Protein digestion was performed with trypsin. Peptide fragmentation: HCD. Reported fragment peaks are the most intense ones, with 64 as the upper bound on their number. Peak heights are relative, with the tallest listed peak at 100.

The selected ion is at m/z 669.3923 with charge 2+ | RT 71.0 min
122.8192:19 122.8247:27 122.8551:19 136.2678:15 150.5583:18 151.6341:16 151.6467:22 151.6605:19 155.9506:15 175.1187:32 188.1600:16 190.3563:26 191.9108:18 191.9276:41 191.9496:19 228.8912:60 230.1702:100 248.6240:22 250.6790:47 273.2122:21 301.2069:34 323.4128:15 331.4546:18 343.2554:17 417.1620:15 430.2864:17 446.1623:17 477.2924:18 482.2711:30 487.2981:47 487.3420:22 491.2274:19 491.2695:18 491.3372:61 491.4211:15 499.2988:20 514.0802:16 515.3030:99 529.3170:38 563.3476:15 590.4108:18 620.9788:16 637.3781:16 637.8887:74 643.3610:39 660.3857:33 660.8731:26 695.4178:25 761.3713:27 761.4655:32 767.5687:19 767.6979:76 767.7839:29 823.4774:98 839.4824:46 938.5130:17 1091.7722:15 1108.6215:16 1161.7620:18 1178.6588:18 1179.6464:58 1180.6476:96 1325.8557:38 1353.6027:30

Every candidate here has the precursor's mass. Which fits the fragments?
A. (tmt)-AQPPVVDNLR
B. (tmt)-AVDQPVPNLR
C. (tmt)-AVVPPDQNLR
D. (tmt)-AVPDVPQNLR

(tmt)-AVDQPVPNLR, labeled B.

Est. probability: 99%
Assigned peaks: 175.1187 -> y1; 230.1702 -> tag ion; 273.2122 -> a1; 301.2069 -> b1; 482.2711 -> y4-NH3; 499.2988 -> y4; 515.3030 -> b3; 643.3610 -> b4; 660.3857 -> precursor-H2O++; 660.8731 -> precursor-NH3++; 695.4178 -> y6; 823.4774 -> y7; 839.4824 -> b6; 938.5130 -> y8